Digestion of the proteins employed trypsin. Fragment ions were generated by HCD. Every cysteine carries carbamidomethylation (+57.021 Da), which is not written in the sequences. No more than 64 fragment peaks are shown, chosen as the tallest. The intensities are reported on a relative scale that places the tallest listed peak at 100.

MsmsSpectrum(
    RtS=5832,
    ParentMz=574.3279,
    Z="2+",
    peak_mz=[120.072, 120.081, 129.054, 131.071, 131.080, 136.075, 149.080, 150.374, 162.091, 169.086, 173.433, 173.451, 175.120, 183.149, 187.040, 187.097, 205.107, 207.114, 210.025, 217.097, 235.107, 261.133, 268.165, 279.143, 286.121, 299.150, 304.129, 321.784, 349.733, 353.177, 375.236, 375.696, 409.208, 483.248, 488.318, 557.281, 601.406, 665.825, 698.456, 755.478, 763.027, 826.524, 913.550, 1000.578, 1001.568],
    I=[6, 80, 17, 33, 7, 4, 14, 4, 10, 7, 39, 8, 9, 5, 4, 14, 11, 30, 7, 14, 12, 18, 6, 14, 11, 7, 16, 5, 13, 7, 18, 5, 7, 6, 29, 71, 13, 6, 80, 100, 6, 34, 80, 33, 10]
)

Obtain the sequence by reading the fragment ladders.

For precursor m/z 574.3279 and charge 2+: neutral mass 1146.641 Da.

y series, read from the C-terminus, beginning at water plus a proton (19.018):
y1 175.120: +156.102 = R
y3 375.236: +200.116 = maybe L/I + S, or T + V; order not shown
y4 488.318: +113.082 = L/I
y5 601.406: +113.088 = L/I
y6 698.456: +97.050 = P
y7 755.478: +57.022 = G
y8 826.524: +71.046 = A
y9 913.550: +87.026 = S
y10 1000.578: +87.028 = S
Last y ion to MH+: 147.07 = F

Putting the steps together: FSSAGPLL<200.116>R. This is not a full sequence. L is written for L/I.

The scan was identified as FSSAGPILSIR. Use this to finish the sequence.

200.116 = SI (calculated 200.116)
Total: 1146.640 Da calculated, 1146.641 Da from the precursor.

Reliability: confident
Fragment assignments: {"imm(F)": 120.081, "y1": 175.120, "a2": 207.114, "b2-H2O": 217.097, "b2": 235.107, "int(GPI)": 268.165, "b3-H2O": 304.129, "y6(2+)": 349.733, "y3": 375.236, "y4": 488.318, "y5": 601.406, "y6": 698.456, "y7": 755.478, "y8": 826.524, "y9": 913.550, "y10": 1000.578}